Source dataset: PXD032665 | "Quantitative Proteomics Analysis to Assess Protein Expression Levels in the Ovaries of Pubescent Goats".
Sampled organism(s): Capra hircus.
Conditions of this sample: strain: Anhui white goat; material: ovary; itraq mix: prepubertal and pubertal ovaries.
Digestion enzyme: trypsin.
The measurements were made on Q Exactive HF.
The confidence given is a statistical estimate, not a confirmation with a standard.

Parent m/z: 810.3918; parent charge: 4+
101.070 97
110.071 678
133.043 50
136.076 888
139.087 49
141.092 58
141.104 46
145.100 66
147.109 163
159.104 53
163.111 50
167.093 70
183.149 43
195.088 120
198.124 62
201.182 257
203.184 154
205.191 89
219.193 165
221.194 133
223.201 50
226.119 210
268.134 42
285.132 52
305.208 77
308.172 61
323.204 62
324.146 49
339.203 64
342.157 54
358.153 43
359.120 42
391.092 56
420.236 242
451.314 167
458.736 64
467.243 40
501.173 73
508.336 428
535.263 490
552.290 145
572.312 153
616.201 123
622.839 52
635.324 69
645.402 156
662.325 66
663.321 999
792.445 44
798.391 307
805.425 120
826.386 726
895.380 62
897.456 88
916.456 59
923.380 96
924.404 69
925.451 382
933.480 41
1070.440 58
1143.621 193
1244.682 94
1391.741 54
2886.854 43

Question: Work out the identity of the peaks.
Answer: 451.314 [y1], 508.336 [y2], 645.402 [y3], 323.204 [y3^2+], 805.425 [y4], 933.480 [y5], 467.243 [y5^2+], 1143.621 [y7], 572.312 [y7^2+], 1244.682 [y8], 622.839 [y8^2+], 1391.741 [y9], 420.236 [b1], 535.263 [b2], 663.321 [b3], 826.386 [b4], 925.451 [b5], 924.404 [b13^2+], 916.456 [y5-NH3], 458.736 [y5-NH3^2+], 635.324 [a3], 798.391 [a4], 897.456 [a5], 167.093 [internal GH-CO], 195.088 [internal GH], 198.124 [internal PQ-CO], 226.119 [internal PQ], 285.132 [internal HF], 308.172 [internal LGH], 339.203 [internal PLQ], 391.092 [internal C[Carbamidomethyl]DD], 501.173 [internal PQC[Carbamidomethyl]D], 616.201 [internal PQC[Carbamidomethyl]DD], 101.070 [imm. Q], 110.071 [imm. H], 133.043 [imm. C(cam)], 136.076 [imm. Y]

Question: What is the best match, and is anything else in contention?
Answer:
- [iTRAQ8plex]-DDQYVPQC[Carbamidomethyl]DDLGHFTPLQC[Carbamidomethyl]HGK[iTRAQ8plex] (prob. 0.99)